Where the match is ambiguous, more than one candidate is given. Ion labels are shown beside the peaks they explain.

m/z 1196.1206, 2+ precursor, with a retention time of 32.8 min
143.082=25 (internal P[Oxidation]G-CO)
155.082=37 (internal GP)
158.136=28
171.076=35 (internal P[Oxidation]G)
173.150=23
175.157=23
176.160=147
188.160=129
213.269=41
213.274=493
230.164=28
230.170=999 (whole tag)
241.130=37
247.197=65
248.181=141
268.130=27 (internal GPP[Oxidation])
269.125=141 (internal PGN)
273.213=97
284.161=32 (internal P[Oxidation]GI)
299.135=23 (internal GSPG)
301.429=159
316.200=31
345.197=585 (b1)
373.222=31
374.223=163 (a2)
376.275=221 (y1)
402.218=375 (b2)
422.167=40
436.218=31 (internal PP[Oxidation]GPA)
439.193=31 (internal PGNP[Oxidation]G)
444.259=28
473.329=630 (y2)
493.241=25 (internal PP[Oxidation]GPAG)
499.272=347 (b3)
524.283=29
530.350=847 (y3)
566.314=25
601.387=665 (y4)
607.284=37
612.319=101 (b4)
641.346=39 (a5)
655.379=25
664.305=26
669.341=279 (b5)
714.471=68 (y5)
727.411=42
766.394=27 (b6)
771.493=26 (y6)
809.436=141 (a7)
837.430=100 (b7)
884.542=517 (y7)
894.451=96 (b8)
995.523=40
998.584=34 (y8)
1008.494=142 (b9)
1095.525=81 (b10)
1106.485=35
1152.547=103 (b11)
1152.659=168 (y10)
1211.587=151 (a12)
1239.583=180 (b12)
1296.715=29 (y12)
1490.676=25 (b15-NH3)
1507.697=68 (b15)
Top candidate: [TMT6plex]-DGPP[Oxidation]GPAGNSGSPGNP[Oxidation]GIAGPK[TMT6plex] 0.90
Modified residues: a TMT 6/10/11-plex tag on the N-terminus, oxidation on P4, oxidation on P16 and a TMT 6/10/11-plex tag on K22 | Mass error: +1.4 ppm | Explained intensity: 81% | Cleavages seen: 20 of 21 | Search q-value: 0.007 | Measured neutral mass: 2390.227 Da

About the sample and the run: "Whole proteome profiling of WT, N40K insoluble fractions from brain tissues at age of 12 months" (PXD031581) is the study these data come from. The biological material was derived from Mus musculus. Sample details: run type: fraction series; material: hippocampus; time: 12 months of age; extract: RIPA-insoluble fraction (8 M urea, 2% SDS); tmt mix: wild type and N40K transgenic; fraction: 32. Protease for the digest: trypsin. Acquisition details: instrument Q Exactive HF, fragmentation HCD.